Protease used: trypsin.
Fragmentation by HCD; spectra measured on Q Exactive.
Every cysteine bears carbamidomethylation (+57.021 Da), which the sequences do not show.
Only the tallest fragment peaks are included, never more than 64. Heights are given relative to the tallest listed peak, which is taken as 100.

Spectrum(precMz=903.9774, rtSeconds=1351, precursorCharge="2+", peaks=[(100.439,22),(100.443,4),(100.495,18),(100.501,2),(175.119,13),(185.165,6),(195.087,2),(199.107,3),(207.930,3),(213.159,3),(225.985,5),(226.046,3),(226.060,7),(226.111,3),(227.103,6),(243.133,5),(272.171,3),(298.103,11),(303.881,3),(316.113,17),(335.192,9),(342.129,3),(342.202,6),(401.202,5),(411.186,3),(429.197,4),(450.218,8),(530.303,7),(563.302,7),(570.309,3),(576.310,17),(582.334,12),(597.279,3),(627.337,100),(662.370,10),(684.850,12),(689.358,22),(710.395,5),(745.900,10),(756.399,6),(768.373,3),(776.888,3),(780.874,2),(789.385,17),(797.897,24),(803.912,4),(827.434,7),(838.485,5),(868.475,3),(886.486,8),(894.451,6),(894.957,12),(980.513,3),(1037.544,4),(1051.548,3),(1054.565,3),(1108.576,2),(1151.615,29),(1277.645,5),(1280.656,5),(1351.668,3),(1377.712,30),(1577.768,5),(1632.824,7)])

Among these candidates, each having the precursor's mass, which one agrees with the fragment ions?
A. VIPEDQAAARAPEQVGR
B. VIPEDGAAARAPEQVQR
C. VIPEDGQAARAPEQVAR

It is B, VIPEDGAAARAPEQVQR. Ion matches (b and y): 10 for A, 14 for B and 8 for C.

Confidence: secure
Matched peaks:
y12++ 627.337
y15++ 797.897
y15-NH3++ 789.385
y1 175.119
y13++ 684.850
y4 530.303
y10++ 563.302
y7 827.434
b16 1632.824
a2 185.165
int. PE 227.103
y6 756.399
b13 1277.645
y15-NH3 1577.768
y9-NH3 1037.544
int. PED 342.129
int. PE-CO 199.107
b11 1051.548
b10 980.513
y9 1054.565
y13-NH3 1351.668
b2 213.159
y10-NH3 1108.576